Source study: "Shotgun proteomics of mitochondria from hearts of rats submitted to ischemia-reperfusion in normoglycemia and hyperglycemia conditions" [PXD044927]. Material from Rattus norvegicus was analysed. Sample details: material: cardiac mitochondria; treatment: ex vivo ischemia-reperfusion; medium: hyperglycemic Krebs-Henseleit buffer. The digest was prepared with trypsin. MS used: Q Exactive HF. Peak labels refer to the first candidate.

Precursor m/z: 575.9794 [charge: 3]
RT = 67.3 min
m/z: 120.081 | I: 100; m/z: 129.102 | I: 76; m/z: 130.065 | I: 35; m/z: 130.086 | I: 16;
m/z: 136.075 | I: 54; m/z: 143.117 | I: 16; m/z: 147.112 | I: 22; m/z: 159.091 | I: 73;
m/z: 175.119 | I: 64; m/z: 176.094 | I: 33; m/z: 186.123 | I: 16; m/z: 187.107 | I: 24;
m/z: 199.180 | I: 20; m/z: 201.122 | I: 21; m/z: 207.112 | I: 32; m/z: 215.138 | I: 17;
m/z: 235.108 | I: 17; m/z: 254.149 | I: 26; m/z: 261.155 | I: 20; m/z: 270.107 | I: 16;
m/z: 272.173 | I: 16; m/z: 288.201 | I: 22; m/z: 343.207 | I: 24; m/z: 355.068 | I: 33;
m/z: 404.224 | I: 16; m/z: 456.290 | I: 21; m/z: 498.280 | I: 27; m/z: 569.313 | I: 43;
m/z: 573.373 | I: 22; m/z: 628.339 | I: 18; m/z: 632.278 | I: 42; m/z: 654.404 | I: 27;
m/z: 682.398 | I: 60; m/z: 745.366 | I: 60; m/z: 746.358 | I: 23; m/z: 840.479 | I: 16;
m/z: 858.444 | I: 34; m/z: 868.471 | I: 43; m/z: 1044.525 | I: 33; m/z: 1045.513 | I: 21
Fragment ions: b2-17^2 (120.081) | imm(W) (159.091) | y1 (175.119) | b6 (682.398) | y6 (745.366) | b7 (868.471) | b5 (569.313) | y5 (632.278) | y7 (858.444) | y8 (1044.525) | a6 (654.404) | b4 (498.280) | a7 (840.479) | y4 (404.224)
Shortlist:
1. RVNQAIWLLC[Nethylmaleimide]TGAR (confidence 0.99)
PTMs: N-ethylmaleimide on C10
Formula: C76H124N24O20S
Calculated mass: 1724.9144 Da
Bond coverage: 8 of 13
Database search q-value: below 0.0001
Measured neutral mass: 1724.916 Da
Order not shown by the fragments: R1-Q4, T11-A13